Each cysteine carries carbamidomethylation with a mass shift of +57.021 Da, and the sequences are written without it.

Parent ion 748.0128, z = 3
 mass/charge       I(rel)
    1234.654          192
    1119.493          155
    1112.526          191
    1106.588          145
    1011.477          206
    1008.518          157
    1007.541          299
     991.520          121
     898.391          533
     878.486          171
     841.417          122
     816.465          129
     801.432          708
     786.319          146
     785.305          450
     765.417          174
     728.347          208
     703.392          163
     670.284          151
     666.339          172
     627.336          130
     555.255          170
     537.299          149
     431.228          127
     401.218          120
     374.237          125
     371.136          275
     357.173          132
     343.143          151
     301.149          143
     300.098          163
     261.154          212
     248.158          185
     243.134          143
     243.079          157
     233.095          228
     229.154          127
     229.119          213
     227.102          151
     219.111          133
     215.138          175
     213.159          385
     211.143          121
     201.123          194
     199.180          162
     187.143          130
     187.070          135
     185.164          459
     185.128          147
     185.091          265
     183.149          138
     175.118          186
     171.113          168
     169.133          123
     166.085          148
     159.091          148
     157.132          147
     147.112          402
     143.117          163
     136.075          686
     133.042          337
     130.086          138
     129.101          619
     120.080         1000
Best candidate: VLAEGEELCETLLDDCFTK - confident, 99%
Molecular formula: C95H152N22O36S2
Mass error: -0.7 ppm
Share of listed intensity explained: 39%
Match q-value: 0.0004
Precursor neutral mass: 2241.017 Da
Stretches of unproven order: V1-L2, A3-E7, C9-E10, C16-F17
Identified fragments: {"immonium F": 120.080, "y1-18": 129.101, "y1-17": 130.086, "immonium C(cam)": 133.042, "y1": 147.112, "a2": 185.164, "b2": 213.159, "y2": 248.158, "y4": 555.255, "y5": 670.284, "b7": 728.347, "y6": 785.305, "b8": 841.417, "y7": 898.391, "y8": 1011.477, "y9": 1112.526}
Looks chimeric with: EMGAVELVEYLNK [z=2] - y2 261.154, y3 374.237, y4 537.299, y5 666.339, y8 1007.541, y11 1234.654

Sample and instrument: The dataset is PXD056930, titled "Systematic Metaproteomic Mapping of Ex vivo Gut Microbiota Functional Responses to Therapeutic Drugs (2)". Sample conditions: organism: human gut metagenome; material: feces (ex vivo cultured gut microbiota). Protease: trypsin. Recorded with HCD fragmentation (instrument: Orbitrap Exploris 480).